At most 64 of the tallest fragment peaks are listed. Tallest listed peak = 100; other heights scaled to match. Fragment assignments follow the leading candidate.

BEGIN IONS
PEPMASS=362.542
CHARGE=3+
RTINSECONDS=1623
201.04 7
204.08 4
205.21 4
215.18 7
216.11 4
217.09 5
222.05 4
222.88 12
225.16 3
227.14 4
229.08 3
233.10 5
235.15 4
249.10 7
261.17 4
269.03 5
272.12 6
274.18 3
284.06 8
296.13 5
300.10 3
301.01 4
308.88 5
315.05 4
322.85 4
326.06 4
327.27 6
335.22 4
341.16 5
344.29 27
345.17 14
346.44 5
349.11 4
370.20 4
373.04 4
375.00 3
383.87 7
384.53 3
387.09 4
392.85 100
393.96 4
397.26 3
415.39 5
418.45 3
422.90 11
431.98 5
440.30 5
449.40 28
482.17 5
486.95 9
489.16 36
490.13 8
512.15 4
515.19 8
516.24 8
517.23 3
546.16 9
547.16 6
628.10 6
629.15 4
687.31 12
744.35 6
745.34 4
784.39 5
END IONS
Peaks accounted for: 489.16 y5, 687.31 y6, 344.29 y6++, 784.39 y7, 392.85 y7++, 449.40 y8++, 515.19 y9++, 284.06 b3-H2O, 490.13 y5 isotope
Top hit: GMLPK(but)GSLGR, 90%
Monoisotopic mass: 1084.6063 Da; Share of listed intensity explained: 45%; Bond coverage: 5 of 9; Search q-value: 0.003; Protein: Large ribosomal subunit protein uL13 (rplM, P70974); Species: Bacillus subtilis; Measured neutral mass: 1084.604 Da; Order not shown by the fragments: G6-R10

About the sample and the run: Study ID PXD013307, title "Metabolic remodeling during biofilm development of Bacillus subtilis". The sample was obtained from Bacillus subtilis subsp. subtilis NCIB 3610 = ATCC 6051 = DSM 10. The digestion used trypsin. Fragmentation: HCD. Fragment tolerance: 0.5 m/z.